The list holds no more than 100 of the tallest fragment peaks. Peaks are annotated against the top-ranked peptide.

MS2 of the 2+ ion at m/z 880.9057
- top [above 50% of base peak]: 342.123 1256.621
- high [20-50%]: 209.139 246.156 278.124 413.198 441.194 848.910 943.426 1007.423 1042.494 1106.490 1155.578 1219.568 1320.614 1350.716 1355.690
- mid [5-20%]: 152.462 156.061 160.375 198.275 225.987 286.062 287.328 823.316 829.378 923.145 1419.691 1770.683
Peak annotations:
- y2 +AR, 246.156
- y8, 1007.423
- y9 +V, 1106.490
- y10 +I, 1219.568
- y11 +T, 1320.614
- y12 +V, 1419.691
- b3 +M[Oxidation]GH, 342.123
- b4 +V, 441.194
- y7-CH4SO, 829.378
- y8-CH4SO, 943.426
- y9-CH4SO, 1042.494
- y10-CH4SO, 1155.578
- y11-CH4SO, 1256.621
- y12-CH4SO, 1355.690
- b3-CH4SO, 278.124
- a4, 413.198
- p-CH4SO++, 848.910
Proposed peptide: M[Oxidation]GHVTIVNENM[Oxidation]QEAR
Probability: 0.90
Not ruled out: none close
Monoisotopic mass: 1759.7982 Da | Error: -0.7 ppm | Intensity explained: 77% | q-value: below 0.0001 | Protein match: N5-carboxyaminoimidazole ribonucleotide synthase (purK, A5FMW2) | Protein's organism: Flavobacterium johnsoniae | Measured neutral mass: 1759.797 Da

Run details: Species sampled: Flavobacterium johnsoniae UW101. Sample conditions: strain: UW101; extract: SDS-PAGE gel bands, trypsin digest. Digestion protease: trypsin. Source instrument: Orbitrap Fusion Lumos.